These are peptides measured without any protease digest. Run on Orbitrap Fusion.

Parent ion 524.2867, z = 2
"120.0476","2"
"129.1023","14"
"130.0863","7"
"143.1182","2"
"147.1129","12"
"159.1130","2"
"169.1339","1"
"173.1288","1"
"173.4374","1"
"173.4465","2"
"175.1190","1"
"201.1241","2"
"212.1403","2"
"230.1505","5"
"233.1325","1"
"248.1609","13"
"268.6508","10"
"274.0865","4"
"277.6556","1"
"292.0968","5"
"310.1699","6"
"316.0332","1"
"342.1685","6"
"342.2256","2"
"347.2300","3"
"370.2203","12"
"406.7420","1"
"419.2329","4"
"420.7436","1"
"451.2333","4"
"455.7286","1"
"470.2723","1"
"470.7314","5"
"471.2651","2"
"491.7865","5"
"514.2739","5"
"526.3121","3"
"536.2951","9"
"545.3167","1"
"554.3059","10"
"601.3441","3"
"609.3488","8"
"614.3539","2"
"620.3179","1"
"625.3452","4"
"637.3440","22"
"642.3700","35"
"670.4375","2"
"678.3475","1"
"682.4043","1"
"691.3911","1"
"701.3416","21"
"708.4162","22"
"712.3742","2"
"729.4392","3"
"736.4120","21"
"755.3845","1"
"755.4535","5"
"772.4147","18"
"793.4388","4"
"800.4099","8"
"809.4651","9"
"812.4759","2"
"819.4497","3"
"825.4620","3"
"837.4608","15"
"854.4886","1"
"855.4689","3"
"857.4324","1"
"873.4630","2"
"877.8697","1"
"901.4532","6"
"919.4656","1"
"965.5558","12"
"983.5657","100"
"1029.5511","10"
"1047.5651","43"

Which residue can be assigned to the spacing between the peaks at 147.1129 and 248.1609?
The gap amounts to 101.0480; the matching residue is threonine (T) at residue mass 101.0477.

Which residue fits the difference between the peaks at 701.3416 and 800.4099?
The two peaks differ by 99.0683; this matches valine (V), residue mass 99.0684.

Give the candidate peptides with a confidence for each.
RVNPSM[Oxidation]VTK 99%

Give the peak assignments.
y1 147.1129
y2 248.1609
y3 347.2300
y6 678.3475
b3 370.2203
b5 554.3059
b5²⁺ 277.6556
b6 701.3416
b7 800.4099
b8 901.4532
b8²⁺ 451.2333
y1-H2O 129.1023
y1-NH3 130.0863
y2-H2O 230.1505
y6-CH4SO 614.3539
b5-H2O 536.2951
b5-H2O²⁺ 268.6508
b6-CH4SO 637.3440
b6-H2O²⁺ 342.1685
b7-CH4SO 736.4120
b8-CH4SO 837.4608
a3 342.2256
a5 526.3121
a7 772.4147
a8 873.4630
precursor 1047.5651
Likely interfering peptide: GSM[Oxidation]LPGNARK [z=2] - b3 292.0968, y5 545.3167, y6 642.3700, y7 755.4535